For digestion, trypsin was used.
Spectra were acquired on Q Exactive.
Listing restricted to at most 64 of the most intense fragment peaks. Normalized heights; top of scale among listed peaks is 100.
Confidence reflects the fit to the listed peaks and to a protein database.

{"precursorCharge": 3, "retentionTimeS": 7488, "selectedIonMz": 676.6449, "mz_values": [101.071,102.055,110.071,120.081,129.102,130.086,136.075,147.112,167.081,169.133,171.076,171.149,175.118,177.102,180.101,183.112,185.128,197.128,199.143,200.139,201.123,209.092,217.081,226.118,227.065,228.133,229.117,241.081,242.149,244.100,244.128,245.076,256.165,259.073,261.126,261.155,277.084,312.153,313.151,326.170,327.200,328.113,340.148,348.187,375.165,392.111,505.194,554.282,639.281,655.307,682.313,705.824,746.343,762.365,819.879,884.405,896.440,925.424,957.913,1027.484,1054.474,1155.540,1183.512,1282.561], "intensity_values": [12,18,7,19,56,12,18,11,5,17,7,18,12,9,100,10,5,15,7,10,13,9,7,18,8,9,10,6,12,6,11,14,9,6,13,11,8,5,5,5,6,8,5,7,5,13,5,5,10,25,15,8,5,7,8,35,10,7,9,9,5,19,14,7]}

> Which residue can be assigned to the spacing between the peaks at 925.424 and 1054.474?
Delta = 129.050; match: glutamate (E) (residue mass 129.043).

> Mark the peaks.
y1 +K at 147.112; y2 +N at 261.155; y3 +S at 348.187; y5++ +NY at 313.151; y6 +G at 682.313; y8 +DK at 925.424; y9 +E at 1054.474; y10 +E at 1183.512; y12++ +QV at 705.824; y13++ +L at 762.365; y14++ +D at 819.879; y16++ +M[+15.9949]E at 957.913; b2 +LM[+15.9949] at 261.126; b4 +ED at 505.194; b6 +LQ at 746.343; y1-H2O at 129.102; y1-NH3 at 130.086; y2-NH3 at 244.128; b2-CH4SO at 197.128; b3-CH4SO at 326.170; b5-CH4SO at 554.282; prec-CH4SO+++ at 655.307; int M[+15.9949]ED at 392.111; immonium Q at 101.071; immonium E at 102.055; immonium Y at 136.075

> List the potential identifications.
1. LM[+15.9949]EDLQVEEDKGNYSNK - 99%

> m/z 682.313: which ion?
The annotation at m/z 682.313 is y6, which stands for the last 6 residues (GNYSNK), charge 1+.

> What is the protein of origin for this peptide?
BMA-UNC-54 (bma-unc-54.2, A0A0K0JD94), residues 1013 to 1029.